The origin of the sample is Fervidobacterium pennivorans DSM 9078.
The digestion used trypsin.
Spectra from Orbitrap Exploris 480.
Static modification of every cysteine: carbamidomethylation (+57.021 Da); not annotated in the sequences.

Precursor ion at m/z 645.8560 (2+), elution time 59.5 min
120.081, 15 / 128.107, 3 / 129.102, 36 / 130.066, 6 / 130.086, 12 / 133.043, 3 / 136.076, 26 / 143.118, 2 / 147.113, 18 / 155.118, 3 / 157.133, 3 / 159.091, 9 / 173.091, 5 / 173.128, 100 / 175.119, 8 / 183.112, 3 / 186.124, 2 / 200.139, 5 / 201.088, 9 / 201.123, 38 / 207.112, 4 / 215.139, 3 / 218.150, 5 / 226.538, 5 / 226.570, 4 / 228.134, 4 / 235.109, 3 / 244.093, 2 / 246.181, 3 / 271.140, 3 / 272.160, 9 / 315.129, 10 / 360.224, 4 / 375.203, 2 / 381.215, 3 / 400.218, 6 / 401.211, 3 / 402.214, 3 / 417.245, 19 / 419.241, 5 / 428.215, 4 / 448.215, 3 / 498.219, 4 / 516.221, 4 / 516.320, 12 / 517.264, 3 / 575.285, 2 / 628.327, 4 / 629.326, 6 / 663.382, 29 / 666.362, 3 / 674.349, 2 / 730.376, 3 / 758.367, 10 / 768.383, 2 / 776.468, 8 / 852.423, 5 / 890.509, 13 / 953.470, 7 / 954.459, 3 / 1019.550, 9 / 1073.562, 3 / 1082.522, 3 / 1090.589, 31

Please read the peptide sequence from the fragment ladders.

Precursor m/z = 645.8560, charge = 2+, neutral mass = 1289.697 Da.

y fragments, read from the C-terminus, starting with one water and one proton (19.018):
y1 147.113: +128.095 = K
y2 246.181: +99.068 = V
y3 360.224: +114.043 = N
y4 417.245: +57.021 = G
y6 663.382: +246.137 = a gap consistent with F + V
y7 776.468: +113.086 = L/I
y8 890.509: +114.041 = N
y9 1019.550: +129.041 = E
y10 1090.589: +71.039 = A
The whole peptide (MH+) lies 200.12 above the last y ion, matching a gap consistent with L/I + S, or T + V

b ions in order from the N-terminus, measured from a proton (1.007):
b2 201.123: +200.116 = a gap consistent with L/I + S, or T + V
b3 272.160: +71.037 = A
b 628.327: +356.167 = a gap (residues unknown)

The steps fix [gap 200.116]AENL[gap 246.137]GNVK, where a mass stands for residues that they leave open. Read L as L or I.

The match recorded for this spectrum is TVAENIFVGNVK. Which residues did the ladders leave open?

200.116 Da is TV, whose residues add up to 200.116.
246.137 Da is FV, whose residues add up to 246.137.
Its calculated mass is 1289.698 Da, and the precursor gives 1289.697.

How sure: 0.99
Fragment annotation: 120.081: F immonium, 129.102: y1-H2O, 130.086: y1-NH3, 147.113: y1, 173.091: internal AE-CO, 173.128: a2, 183.112: b2-H2O, 200.139: internal NI-CO, 201.088: internal AE, 201.123: b2, 228.134: internal NI, 244.093: internal EN, 246.181: y2, 271.140: internal VGN, 272.160: b3, 315.129: internal AEN, 360.224: y3, 375.203: internal NIF, 400.218: y4-NH3, 417.245: y4, 428.215: internal AENI, 498.219: b5-NH3, 628.327: b6, 663.382: y6, 758.367: b7-NH3, 776.468: y7, 890.509: y8, 1019.550: y9, 1073.562: y10-NH3, 1090.589: y10